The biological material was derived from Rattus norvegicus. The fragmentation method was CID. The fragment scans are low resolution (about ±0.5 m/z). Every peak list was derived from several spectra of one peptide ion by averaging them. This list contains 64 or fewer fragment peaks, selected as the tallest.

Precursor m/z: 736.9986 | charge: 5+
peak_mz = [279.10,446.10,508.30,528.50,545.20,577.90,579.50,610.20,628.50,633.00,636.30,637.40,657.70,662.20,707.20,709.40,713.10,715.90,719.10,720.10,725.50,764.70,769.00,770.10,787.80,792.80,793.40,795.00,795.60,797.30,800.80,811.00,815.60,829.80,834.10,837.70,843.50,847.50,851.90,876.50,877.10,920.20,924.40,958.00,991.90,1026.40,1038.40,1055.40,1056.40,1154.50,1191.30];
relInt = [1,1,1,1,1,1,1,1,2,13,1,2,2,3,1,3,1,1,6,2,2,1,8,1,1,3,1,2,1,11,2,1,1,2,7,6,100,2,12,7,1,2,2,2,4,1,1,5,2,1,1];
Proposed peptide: YDAFLVTNMVPMYPAFKRVWAYFQRVLVKK [0.90]
Intensity explained: 55% | Protein match: Autotaxin (Enpp2, Q64610) | Residues: 718-747 | Organism: Rattus norvegicus | Residues the ladder does not order: Y1-V6, P11-R18, V19-K30
Peak assignments:
- y12++, 769.00
- y20+++, 843.50
- y21+++, 876.50
- y22+++, 920.20
- y23+++, 958.00
- y24+++, 991.90
- b6, 709.40
- b9, 1055.40
- b9 isotope, 1056.40